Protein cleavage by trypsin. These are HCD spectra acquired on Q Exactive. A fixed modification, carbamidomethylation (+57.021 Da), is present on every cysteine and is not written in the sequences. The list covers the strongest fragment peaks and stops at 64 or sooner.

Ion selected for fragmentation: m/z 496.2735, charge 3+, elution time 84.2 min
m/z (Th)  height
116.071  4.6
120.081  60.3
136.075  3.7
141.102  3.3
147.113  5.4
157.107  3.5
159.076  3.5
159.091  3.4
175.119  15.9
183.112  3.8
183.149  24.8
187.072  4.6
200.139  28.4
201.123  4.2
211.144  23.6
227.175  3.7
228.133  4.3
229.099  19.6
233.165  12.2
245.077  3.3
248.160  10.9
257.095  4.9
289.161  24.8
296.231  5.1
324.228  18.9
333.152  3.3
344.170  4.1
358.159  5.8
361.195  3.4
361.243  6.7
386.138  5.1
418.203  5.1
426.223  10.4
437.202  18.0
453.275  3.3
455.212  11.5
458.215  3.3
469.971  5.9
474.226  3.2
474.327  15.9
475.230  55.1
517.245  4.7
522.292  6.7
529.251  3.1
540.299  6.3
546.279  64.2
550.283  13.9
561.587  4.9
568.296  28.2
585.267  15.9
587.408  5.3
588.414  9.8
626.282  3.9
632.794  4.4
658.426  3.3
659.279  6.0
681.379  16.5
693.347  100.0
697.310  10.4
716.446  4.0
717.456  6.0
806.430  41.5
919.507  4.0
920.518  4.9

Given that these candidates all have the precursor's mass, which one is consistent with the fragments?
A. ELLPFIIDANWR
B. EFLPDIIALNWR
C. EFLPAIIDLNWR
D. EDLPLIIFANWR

The answer is EDLPLIIFANWR, option D. b and y ions with a match: 4 for A, 2 for B, 2 for C and 11 for D.

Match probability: 99%
Explained peaks:
y(1) 175.119
y(2) 361.195
y(4) 546.279
y(5) 693.347
y(6) 806.430
y(7) 919.507
b(2) 245.077
b(3) 358.159
b(4) 455.212
b(5) 568.296
b(6) 681.379
y(1)-H2O 157.107
y(2)-NH3 344.170
y(3)-NH3 458.215
y(4)-NH3 529.251
b(4)-H2O 437.202
b(5)-H2O 550.283
a(5) 540.299
internal LP-CO 183.149
internal LP 211.144
internal LI 227.175
internal LPL 324.228
imm. F 120.081
imm. W 159.091